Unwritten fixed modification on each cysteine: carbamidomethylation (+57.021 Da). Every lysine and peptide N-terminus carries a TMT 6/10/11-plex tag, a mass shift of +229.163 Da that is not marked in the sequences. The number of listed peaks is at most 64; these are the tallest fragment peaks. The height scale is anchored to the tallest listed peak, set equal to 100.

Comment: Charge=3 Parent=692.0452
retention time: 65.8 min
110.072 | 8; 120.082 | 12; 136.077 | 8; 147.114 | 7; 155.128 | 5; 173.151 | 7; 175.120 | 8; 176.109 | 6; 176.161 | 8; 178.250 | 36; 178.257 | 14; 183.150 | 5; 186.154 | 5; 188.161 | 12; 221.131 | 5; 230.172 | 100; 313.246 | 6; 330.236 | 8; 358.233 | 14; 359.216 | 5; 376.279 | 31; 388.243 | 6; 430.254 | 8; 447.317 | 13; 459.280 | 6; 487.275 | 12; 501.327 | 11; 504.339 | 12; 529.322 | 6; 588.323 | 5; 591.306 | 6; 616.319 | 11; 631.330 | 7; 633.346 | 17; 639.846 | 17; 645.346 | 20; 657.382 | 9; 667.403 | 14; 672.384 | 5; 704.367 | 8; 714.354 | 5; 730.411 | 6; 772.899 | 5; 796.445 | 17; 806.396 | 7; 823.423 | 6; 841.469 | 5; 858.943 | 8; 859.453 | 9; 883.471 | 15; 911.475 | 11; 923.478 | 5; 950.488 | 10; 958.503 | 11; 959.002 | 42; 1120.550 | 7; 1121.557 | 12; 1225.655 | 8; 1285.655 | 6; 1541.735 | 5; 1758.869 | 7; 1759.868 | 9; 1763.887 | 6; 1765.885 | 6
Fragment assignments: 230.17 (whole tag), 376.28 (y(1)), 639.85 (b(6)²⁺), 796.45 (y(4)), 358.23 (b(1)), 667.40 (y(3)), 504.34 (y(2)), 487.28 (b(2)), 911.48 (y(5)), 616.32 (b(3)), 330.24 (a(1)), 704.37 (b(7)²⁺), 136.08 (imm. Y), 631.33 (b(6)-NH3²⁺), 806.40 (b(4)), 459.28 (a(2)), 588.32 (a(3))
Candidate peptides:
1. QEEW[Trp->Kynurenin]KDEYQK: 90%
Modifications: oxidation to kynurenine on W4
Molecular formula: C84[13C]12H147N18[15N]3O29
Calculated mass: 2073.0987 Da
Protein match: Ferric uptake regulator, Fur family (Dhaf_2982, B8FYT2)
Protein positions: 5-14
Species: Desulfitobacterium hafniense
Neutral mass: 2073.114 Da

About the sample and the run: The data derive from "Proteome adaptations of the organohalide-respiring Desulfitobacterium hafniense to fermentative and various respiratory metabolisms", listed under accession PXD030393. The sample was prepared from Desulfitobacterium hafniense DCB-2. Conditions of this sample: strain: DCB-2; material: cells; extract: OFF-Gel peptide fraction; fraction: 02. Enzyme: trypsin. Mass spectrometer Orbitrap Fusion Lumos, fragmentation HCD.